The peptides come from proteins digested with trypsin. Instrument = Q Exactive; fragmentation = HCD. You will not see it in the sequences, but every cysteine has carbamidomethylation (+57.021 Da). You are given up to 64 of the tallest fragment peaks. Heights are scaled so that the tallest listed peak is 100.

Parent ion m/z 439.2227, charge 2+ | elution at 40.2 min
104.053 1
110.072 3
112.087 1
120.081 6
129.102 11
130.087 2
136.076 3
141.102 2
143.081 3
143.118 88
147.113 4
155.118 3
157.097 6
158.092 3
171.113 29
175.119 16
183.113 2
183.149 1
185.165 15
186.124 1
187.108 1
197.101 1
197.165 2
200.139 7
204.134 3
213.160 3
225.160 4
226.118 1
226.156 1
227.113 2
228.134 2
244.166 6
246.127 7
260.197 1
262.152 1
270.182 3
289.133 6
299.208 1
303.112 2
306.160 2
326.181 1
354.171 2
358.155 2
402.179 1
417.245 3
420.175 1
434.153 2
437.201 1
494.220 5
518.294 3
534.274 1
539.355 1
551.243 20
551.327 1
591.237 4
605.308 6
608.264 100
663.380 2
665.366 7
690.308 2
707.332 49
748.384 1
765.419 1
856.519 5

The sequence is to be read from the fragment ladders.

The precursor m/z of 439.2227 at charge 2+ translates to a neutral mass of 876.431 Da.

Start at 19.018 (water plus a proton) and follow the y series from the C-terminus:
y1 175.119: +156.101 = R
y2 306.160: +131.041 = M
y3 437.201: +131.041 = M
y4 494.220: +57.019 = G
y5 551.243: +57.023 = G
y6 608.264: +57.021 = G
y7 707.332: +99.068 = V
Delta mass, final y ion to intact peptide (MH+): 170.11 = a gap (could be A + V, or G + L/I, in either order)

b ions read from the N-terminal end; the starting point is a proton (1.007):
b2 171.113: +170.106 = a gap (could be A + V, or G + L/I, in either order)
b3 270.182: +99.069 = V

Sequence with mass gaps: [gap 170.106]VGGGMMR.

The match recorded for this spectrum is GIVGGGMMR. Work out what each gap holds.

GI weighs 170.106, for the gap of 170.106.
Total: 876.431 Da calculated, 876.431 Da from the precursor.

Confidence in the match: 0.99
Peak assignments: 104.053 imm M | 112.087 imm R-NH3 | 129.102 int(VG-CO) | 143.118 a2 | 157.097 int(VG) | 158.092 y1-NH3 | 171.113 b2 | 175.119 y1 | 185.165 int(IV-CO) | 213.160 int(IV) | 270.182 b3 | 289.133 y2-NH3 | 303.112 int(GGGM) | 306.160 y2 | 354.171 y7 2+ | 420.175 y3-NH3 | 437.201 y3 | 494.220 y4 | 551.243 y5 | 591.237 y6-NH3 | 608.264 y6 | 690.308 y7-NH3 | 707.332 y7